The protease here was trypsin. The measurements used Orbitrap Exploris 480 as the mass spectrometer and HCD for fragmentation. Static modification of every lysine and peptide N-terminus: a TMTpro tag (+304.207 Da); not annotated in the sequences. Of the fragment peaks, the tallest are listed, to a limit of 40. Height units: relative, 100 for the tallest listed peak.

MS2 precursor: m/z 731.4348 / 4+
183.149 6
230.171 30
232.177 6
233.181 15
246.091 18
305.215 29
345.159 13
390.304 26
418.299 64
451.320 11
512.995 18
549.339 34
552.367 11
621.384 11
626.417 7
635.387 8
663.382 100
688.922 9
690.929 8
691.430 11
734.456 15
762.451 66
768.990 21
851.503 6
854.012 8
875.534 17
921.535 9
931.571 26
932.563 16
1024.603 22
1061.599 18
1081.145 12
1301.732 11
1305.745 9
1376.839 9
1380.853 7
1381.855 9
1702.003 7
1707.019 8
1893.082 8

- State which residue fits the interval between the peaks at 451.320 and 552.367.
  Measured gap 101.047 versus residue mass 101.048: a match to threonine (T).

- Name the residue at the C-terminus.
  Lysine, K.

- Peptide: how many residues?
  It has 18 residues.

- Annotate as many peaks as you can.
  246.09 (int. MN) | 305.22 (tag ion) | 345.16 (int. MNV) | 390.30 (a1+) | 418.30 (b1+) | 451.32 (y1+) | 513.00 (y8+++) | 549.34 (b2+) | 552.37 (y2+) | 621.38 (y11+++) | 626.42 (y6++) | 635.39 (a3+) | 663.38 (b3+) | 734.46 (a4+) | 762.45 (b4+) | 768.99 (y8++) | 875.53 (b5+) | 931.57 (y11++) | 932.56 (b6+) | 1024.60 (y13++) | 1061.60 (b7+) | 1081.15 (y14++)

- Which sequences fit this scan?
  IMNVIGEPIDERGPIKTK, almost certain

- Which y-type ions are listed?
  y1, y2, y6, y8, y11, y13 and y14.